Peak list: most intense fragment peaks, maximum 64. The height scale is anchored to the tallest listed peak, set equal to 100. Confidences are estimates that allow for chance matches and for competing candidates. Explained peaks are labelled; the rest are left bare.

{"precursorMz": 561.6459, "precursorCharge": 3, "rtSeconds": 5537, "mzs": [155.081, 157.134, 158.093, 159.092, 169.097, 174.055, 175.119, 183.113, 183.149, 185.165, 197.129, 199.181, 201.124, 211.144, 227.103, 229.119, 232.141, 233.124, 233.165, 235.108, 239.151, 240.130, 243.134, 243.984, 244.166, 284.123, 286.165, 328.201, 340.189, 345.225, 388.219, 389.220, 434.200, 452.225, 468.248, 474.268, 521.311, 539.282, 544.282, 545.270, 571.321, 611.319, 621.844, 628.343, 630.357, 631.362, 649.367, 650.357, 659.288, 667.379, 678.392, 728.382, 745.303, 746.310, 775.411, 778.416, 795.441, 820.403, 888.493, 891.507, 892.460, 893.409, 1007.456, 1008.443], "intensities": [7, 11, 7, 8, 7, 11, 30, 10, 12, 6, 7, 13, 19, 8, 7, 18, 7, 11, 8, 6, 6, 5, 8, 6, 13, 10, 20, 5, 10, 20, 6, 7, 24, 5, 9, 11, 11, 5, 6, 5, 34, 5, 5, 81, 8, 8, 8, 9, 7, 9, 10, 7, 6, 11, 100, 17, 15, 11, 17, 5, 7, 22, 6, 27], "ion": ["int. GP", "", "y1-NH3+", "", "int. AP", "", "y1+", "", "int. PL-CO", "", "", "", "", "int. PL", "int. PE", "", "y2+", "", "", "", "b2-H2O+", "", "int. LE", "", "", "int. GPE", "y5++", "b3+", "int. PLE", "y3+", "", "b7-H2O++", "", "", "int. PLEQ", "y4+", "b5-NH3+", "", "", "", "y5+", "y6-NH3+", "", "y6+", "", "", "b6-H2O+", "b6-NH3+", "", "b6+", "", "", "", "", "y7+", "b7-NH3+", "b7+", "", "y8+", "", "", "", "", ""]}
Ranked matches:
  QKAPLEQIFGPEIGR (prob. 99%)
Chemical formula: C76H123N21O22
Calculated mass: 1681.9152 Da
Precursor mass error: +0.4 ppm
Bonds covered: 10 of 14

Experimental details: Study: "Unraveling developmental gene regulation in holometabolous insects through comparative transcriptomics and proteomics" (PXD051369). Sample organism: Bombyx mori. The sample: material: whole animal; time: egg, freshly laid (white); stage: egg. Enzymatic digestion was performed using trypsin. Instrument: Orbitrap Exploris 480; fragmentation: HCD.